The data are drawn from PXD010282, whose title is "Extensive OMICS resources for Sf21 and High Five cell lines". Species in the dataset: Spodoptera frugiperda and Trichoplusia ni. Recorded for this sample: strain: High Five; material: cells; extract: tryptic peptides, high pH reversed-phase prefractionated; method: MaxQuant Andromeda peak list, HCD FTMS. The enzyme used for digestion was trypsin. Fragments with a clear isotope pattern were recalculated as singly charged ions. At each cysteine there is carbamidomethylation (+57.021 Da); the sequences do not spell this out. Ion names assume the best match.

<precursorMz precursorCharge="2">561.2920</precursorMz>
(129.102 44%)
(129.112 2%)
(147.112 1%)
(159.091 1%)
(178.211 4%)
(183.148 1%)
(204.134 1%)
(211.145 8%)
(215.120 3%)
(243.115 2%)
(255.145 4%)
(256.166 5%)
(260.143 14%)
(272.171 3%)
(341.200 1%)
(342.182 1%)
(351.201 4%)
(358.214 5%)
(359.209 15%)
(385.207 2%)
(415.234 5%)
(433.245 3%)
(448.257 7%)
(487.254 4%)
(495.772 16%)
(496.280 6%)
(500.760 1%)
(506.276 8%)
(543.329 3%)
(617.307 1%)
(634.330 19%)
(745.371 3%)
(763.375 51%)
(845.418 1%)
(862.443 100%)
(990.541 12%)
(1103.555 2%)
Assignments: 272.171: y2, 506.276: y4, 634.330: y5, 862.443: y7, 990.541: y8, 495.772: y8++, 260.143: b2, 359.209: b3, 763.375: b6, 255.145: y2-NH3, 617.307: y5-NH3, 845.418: y7-NH3, 487.254: y8-NH3++, 243.115: b2-NH3, 341.200: b3-H2O, 342.182: b3-NH3, 745.371: b6-H2O, 129.112: imm(R)
Proposed sequence: MKVEQFSPR
Posterior probability: 0.99
PTMs: none
Calculated monoisotopic mass: 1120.5699 Da
Precursor error: -0.4 ppm
Share of listed intensity explained: 71%
Bonds covered: 7 of 8
Precursor neutral mass: 1120.569 Da
Residues the ladder does not order: P8-R9